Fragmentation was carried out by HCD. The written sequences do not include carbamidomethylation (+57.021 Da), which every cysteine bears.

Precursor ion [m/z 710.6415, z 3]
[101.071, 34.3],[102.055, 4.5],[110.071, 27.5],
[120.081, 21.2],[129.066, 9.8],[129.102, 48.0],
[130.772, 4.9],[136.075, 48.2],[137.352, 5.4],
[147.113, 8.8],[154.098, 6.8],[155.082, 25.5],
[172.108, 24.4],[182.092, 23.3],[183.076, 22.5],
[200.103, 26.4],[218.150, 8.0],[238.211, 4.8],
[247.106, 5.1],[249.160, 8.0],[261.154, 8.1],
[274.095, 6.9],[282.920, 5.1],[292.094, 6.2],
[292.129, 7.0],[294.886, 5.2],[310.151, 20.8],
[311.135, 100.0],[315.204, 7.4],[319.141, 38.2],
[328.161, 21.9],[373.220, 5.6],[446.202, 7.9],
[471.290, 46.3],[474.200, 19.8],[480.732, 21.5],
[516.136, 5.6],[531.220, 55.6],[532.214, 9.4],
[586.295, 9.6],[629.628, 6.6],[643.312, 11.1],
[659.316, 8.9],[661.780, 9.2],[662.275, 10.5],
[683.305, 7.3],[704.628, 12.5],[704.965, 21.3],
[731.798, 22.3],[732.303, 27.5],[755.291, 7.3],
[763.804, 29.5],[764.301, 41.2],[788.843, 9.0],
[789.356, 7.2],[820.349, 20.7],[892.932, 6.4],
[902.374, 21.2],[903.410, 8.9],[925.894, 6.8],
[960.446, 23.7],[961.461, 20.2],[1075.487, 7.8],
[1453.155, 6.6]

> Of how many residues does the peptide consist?
Peptide length = 18 residues.

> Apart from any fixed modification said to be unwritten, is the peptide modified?
Yes, report oxidation on M7.

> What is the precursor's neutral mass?
Computed: 2128.903 Da. Method: (m/z − 1.00728) × 3.

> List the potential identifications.
  QAQYLGM[Oxidation]SCDGPFKPDHY | 0.99

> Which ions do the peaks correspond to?
101.071 -> a1, 110.071 -> imm(H), 120.081 -> imm(F), 136.075 -> imm(Y), 155.082 -> internal GP, 172.108 -> a2, 182.092 -> b2-H2O, 183.076 -> b2-NH3, 200.103 -> b2, 292.129 -> internal QY, 310.151 -> b3-H2O, 311.135 -> b3-NH3, 319.141 -> y2, 328.161 -> b3, 474.200 -> b4-NH3, 480.732 -> y8(2+), 531.220 -> y4, 586.295 -> b5-H2O, 643.312 -> b6-H2O, 659.316 -> y5, 661.780 -> y11(2+), 704.628 -> p-H2O(3+), 704.965 -> p-NH3(3+), 755.291 -> y13-NH3(2+), 763.804 -> y13(2+), 764.301 -> y13(2+)+i, 789.356 -> y6-NH3, 820.349 -> y14(2+), 960.446 -> y8, 1075.487 -> y9